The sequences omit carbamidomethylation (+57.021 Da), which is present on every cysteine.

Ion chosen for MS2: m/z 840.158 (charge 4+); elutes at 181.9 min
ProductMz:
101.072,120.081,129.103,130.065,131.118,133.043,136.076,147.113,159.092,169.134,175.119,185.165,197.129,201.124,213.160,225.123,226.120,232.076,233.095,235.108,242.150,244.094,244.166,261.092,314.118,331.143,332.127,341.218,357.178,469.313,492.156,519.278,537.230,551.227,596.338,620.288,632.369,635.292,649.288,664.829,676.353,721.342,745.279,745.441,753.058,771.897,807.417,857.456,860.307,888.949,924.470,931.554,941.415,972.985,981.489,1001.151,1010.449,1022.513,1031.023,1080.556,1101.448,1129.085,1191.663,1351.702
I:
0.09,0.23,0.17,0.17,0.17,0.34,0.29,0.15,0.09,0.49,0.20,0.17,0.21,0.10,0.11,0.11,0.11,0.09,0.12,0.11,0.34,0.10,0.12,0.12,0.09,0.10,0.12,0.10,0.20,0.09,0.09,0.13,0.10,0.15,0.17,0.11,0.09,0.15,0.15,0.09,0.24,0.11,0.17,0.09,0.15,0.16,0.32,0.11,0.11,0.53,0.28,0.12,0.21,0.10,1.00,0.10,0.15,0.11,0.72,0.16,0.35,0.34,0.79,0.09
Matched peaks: 101.072 -> immonium Q, 133.043 -> immonium C(cam), 136.076 -> immonium Y, 169.134 -> int PV-CO, 175.119 -> y1, 197.129 -> int PV, 225.123 -> b2-NH3, 235.108 -> int AY, 242.150 -> b2, 244.094 -> int QD, 357.178 -> b3, 551.227 -> b9++, 649.288 -> b11++, 664.829 -> y11++, 745.279 -> int PKDDEC, 753.058 -> y20+++, 771.897 -> y13++, 807.417 -> y14++, 857.456 -> y7, 888.949 -> y15++, 924.470 -> y16++, 941.415 -> b8, 972.985 -> y17-NH3++, 981.489 -> y17++, 1001.151 -> y26+++, 1022.513 -> y18-NH3++, 1031.023 -> y18++, 1080.556 -> y19++, 1101.448 -> b9, 1129.085 -> y20++
Sequences that fit:
  LQDPKDDECPVVNAYATLIENDSNPEVRR (99%)
Chemical formula: C141H225N41O52S
Monoisotopic mass: 3356.5943 Da
Bond coverage: 14 of 28
Organism: Homo sapiens
Residues the ladder does not order: L1-Q2, P4-E8, T17-L18, I19-D22, S23-R28

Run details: The sample was sourced from Homo sapiens. Recorded for this sample: material: cell line; strain: TOV112D. enzyme=trypsin. Note that fragmentation was by HCD.